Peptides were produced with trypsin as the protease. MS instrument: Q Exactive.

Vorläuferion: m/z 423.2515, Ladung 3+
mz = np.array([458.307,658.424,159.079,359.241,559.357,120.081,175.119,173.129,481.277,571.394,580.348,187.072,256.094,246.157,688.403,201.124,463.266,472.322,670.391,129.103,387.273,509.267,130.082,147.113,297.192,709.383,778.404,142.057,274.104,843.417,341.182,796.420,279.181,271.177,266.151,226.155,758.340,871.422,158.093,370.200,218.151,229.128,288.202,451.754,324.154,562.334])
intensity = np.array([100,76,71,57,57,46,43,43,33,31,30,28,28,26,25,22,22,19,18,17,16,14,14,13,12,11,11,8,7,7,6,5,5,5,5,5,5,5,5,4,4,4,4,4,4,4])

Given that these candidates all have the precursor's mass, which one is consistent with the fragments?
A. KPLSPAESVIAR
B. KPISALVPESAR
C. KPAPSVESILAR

Option C. The matched b and y ions number 5 for A, 3 for B and 12 for C.

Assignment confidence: 0.99
Annotated peaks:
- y1-NH3, 158.093
- int(SI-CO), 173.129
- y1, 175.119
- int(SI), 201.124
- b2, 226.155
- y2-NH3, 229.128
- y2, 246.157
- int(PAP), 266.151
- y5-H2O^2+, 271.177
- b3-H2O, 279.181
- b3, 297.192
- y3, 359.241
- b5-H2O, 463.266
- y4, 472.322
- b5, 481.277
- y5, 559.357
- b6-H2O, 562.334
- b6, 580.348
- y6-H2O, 670.391
- y6, 688.403
- b7, 709.383
- b8-H2O, 778.404
- b8, 796.420